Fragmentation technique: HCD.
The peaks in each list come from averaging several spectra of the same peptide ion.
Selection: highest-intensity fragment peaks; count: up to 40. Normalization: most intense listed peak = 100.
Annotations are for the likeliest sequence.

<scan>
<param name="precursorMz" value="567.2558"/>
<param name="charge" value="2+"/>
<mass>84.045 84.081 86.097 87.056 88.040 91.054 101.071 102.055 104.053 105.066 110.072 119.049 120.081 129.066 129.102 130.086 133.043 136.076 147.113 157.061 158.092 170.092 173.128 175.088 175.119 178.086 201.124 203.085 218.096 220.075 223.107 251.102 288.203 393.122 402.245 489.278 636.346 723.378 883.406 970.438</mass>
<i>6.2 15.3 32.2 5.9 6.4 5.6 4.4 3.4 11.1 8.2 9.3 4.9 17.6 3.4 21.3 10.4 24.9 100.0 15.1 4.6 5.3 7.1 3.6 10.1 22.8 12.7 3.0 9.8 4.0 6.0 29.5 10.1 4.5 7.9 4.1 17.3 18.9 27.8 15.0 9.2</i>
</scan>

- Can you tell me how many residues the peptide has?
  Residues: 9.

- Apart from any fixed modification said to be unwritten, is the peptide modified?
  Yes, as follows: carbamidomethylation on C3.

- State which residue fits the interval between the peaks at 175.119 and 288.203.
  Delta = 113.084; match: leucine or isoleucine (L/I) (residue mass 113.084).

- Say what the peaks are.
  - 175.119: y1
- 288.203: y2
- 402.245: y3
- 489.278: y4
- 636.346: y5
- 723.378: y6
- 883.406: y7
- 970.438: y8
- 251.102: b2
- 158.092: y1-NH3
- 393.122: b3-H2O
- 223.107: a2
- 86.097: immonium L/I
- 87.056: immonium N
- 120.081: immonium F
- 133.043: immonium C(cam)
- 136.076: immonium Y

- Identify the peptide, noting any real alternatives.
  #1 YSC[+57.0215]SFSNIR 99%

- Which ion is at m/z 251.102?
  The ion b2 gives the peak at m/z 251.102; it corresponds to the first 2 residues (YS), charge 1+.